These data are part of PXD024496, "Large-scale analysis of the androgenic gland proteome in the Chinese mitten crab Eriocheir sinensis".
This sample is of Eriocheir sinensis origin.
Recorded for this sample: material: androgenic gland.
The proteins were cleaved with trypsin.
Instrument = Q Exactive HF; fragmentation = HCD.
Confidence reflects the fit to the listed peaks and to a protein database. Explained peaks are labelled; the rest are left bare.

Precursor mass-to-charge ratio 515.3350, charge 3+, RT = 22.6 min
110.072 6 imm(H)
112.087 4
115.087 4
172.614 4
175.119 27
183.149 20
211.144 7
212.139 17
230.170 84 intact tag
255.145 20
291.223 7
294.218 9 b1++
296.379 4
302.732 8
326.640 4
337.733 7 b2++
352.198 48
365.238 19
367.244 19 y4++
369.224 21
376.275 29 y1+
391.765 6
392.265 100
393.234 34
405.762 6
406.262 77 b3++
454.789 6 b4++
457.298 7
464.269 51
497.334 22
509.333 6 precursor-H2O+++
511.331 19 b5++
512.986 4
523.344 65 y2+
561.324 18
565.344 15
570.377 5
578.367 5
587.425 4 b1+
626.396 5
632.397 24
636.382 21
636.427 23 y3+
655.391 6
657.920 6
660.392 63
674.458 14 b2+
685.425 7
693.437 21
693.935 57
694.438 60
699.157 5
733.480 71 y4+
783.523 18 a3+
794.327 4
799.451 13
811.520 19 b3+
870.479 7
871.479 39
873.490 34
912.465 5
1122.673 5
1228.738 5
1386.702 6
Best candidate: (tmt)-K(tmt)SHPLFK(tmt), probability 0.98
Elemental formula: C65[13C]12H125N14[15N]3O15
Monoisotopic mass: 1542.9855 Da
Precursor error: -1.5 ppm
Bond coverage: 6 of 6
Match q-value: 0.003
Order taken from the database: none